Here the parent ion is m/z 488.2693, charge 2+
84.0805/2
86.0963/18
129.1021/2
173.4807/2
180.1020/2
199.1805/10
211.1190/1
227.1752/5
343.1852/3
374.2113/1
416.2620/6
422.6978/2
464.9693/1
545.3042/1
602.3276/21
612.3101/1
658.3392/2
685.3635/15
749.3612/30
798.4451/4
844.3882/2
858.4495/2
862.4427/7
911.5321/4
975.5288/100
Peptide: LLM[Oxidation]GEARAV (0.99)
Chemical formula: C41H74N12O13S
Precursor error: +2.2 ppm
Bond coverage: 6 of 8
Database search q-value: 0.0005
Protein: Glutamine--tRNA ligase (QARS1, P47897)
Measured neutral mass: 974.524 Da
Order taken from the database: A6-A8
Marked peaks:
y4 416.26
y5 +E 545.30
y6 +G 602.33
y7 +M[Oxidation] 749.36
y8 +L 862.44
b2 +LL 227.18
b3 +M[Oxidation] 374.21
b8 858.45
y7-CH4SO 685.36
y8-CH4SO 798.45
a2 199.18
parent 975.53
immonium L/I 86.10

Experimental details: The sample analysed here came from Homo sapiens. Recorded for this sample: run type: fraction series; strain: SK-N-MC expressing HLA-A*02:01; material: cells; health: Ewing sarcoma; treatment: untreated; extract: HLA class I peptides (bb7.2 immunoprecipitation); fraction: 9. The spectra come from peptides that were not subjected to protease digestion. The mass spectrometer used for acquisition was Orbitrap Fusion.